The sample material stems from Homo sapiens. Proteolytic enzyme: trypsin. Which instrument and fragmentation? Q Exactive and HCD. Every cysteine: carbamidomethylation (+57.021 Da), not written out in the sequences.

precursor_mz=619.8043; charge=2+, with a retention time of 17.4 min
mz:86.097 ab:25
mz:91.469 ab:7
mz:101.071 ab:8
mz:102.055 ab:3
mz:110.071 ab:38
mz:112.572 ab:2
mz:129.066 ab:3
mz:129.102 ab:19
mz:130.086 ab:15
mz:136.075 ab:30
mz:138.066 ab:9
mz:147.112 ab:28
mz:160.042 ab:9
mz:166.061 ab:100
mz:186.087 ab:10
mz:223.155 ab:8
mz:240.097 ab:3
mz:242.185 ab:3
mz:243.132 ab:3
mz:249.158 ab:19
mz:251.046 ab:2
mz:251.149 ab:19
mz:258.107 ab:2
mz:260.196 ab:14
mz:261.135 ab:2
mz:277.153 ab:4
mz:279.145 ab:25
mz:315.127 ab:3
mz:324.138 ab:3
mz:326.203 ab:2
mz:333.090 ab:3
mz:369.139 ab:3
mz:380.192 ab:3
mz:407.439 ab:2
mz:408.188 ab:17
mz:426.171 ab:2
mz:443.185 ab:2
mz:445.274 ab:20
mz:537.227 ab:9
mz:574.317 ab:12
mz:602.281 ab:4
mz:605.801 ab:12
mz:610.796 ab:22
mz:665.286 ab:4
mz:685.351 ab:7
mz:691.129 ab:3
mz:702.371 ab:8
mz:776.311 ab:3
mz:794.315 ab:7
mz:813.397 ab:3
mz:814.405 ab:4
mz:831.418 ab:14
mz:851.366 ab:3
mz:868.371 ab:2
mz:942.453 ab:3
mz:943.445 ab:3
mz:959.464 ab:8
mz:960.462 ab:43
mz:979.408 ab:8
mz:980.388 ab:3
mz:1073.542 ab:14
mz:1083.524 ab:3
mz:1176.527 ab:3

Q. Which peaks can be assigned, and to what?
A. 147.112 [y(1) +K] | 260.196 [y(2) +L] | 445.274 [y(4) +GQ] | 574.317 [y(5) +E] | 702.371 [y(6) +Q] | 831.418 [y(7) +E] | 960.462 [y(8) +E] | 1073.542 [y(9) +L] | 166.061 [b(1) +[Formyl]-H] | 279.145 [b(2) +L] | 408.188 [b(3) +E] | 537.227 [b(4) +E] | 665.286 [b(5) +Q] | 979.408 [b(8) +EGQ] | 129.102 [y(1)-H2O] | 130.086 [y(1)-NH3] | 242.185 [y(2)-H2O] | 685.351 [y(6)-NH3] | 942.453 [y(8)-H2O] | 261.135 [b(2)-H2O] | 324.138 [b(5)-H2O++] | 776.311 [b(6)-H2O] | 138.066 [a(1)] | 251.149 [a(2)] | 380.192 [a(3)] | 610.796 [prec-H2O++] | 186.087 [internal GQ] | 240.097 [internal EQ-H2O] | 243.132 [internal LE] | 258.107 [internal EQ] | 315.127 [internal QEG] | 443.185 [internal QEGQ] | 86.097 [L/I immonium] | 101.071 [Q immonium] | 102.055 [E immonium] | 110.071 [H immonium]

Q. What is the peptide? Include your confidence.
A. [Formyl]-HLEEQEGQLK
Est. probability: 90%
Also possible: none in contention

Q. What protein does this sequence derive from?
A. Involucrin (IVL, P07476), residues 432 to 441.

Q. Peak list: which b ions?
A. b1, b2, b3, b4, b5 and b8.

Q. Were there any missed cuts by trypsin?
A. No site was missed.